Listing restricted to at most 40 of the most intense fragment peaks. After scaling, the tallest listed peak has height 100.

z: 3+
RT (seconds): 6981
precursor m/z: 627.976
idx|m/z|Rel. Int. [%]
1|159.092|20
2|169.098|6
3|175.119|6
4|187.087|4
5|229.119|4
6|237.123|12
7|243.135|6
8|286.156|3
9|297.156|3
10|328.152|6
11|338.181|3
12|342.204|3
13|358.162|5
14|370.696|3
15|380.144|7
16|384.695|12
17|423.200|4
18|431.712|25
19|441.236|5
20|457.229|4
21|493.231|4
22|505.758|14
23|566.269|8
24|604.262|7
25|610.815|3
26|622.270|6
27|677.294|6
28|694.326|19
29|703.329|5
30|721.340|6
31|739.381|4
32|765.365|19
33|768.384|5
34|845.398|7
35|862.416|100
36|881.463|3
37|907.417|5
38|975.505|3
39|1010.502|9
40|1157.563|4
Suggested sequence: TYDLEVWIPAQNNYR
Confidence: 99%
Formula: C86H124N22O26; Explained intensity: 81%; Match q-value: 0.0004; Species: Streptococcus pneumoniae
Matched peaks: 159.092 [Imm-W], 169.098 [int(PA)], 175.119 [y1+], 229.119 [int(DL)], 237.123 [a2+], 243.135 [int(LE)], 286.156 [int(VW)], 297.156 [int(PAQ)], 338.181 [y2+], 342.204 [int(LEV)], 358.162 [int(DLE)], 380.144 [b3+], 423.200 [y7-NH3++], 431.712 [y7++], 457.229 [int(DLEV)], 493.231 [b4+], 566.269 [y4+], 604.262 [b5-H2O+], 622.270 [b5+], 677.294 [y5-NH3+], 694.326 [y5+], 703.329 [b6-H2O+], 721.340 [b6+], 765.365 [y6+], 845.398 [y7-NH3+], 862.416 [y7+], 907.417 [b7+], 975.505 [y8+]

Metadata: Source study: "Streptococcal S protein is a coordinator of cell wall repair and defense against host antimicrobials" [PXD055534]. Sample from Streptococcus pneumoniae D39. Conditions of this sample: strain: D39; material: cell lysate; medium: C+Y medium; time: exponential phase (OD600 0.2); extract: GFP-Trap pull-down. Digestion: trypsin. The instrument was Orbitrap Exploris 480.